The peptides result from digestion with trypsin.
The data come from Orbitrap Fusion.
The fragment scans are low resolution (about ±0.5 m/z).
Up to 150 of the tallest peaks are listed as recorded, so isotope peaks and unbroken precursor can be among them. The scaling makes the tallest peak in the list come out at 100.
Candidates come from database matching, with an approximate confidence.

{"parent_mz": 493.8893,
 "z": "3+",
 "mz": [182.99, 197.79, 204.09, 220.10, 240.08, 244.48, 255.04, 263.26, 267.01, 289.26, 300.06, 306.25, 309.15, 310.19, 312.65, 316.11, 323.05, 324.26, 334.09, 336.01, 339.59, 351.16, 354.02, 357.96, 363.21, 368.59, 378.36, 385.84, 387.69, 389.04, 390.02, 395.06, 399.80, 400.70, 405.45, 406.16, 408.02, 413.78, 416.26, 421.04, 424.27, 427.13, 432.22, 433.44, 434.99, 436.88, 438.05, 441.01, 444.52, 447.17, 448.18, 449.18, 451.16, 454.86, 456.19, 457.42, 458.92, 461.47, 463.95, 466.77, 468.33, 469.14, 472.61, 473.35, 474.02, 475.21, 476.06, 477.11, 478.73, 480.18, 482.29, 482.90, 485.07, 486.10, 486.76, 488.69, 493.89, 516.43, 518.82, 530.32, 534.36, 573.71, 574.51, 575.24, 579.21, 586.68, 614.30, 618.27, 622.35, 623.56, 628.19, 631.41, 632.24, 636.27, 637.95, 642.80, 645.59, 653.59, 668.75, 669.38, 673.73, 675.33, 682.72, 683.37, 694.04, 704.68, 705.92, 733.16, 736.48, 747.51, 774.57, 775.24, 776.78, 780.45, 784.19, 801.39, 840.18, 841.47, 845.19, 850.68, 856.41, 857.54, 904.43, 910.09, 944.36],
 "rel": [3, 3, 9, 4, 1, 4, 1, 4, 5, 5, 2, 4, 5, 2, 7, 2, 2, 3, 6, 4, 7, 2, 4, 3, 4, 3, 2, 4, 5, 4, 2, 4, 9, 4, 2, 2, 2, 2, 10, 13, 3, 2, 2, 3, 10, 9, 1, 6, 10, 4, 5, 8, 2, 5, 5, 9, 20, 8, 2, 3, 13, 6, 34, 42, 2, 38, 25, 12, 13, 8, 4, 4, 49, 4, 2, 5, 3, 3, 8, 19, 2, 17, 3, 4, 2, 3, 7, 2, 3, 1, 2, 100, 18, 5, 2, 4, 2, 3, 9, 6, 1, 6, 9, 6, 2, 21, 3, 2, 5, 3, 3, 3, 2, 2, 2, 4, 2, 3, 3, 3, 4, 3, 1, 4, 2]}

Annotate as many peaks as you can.
324.26: y(3); 473.35: y(9)++; 530.32: y(10)++; 573.71: y(11)++; 631.41: y(12)++; 704.68: y(13)++; 334.09: b(3); 421.04: b(4); 534.36: b(5); 904.43: b(9); 682.72: b(13)++

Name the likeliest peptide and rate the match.
AM[+15.9949]DSITAPTHDAHP (0.99)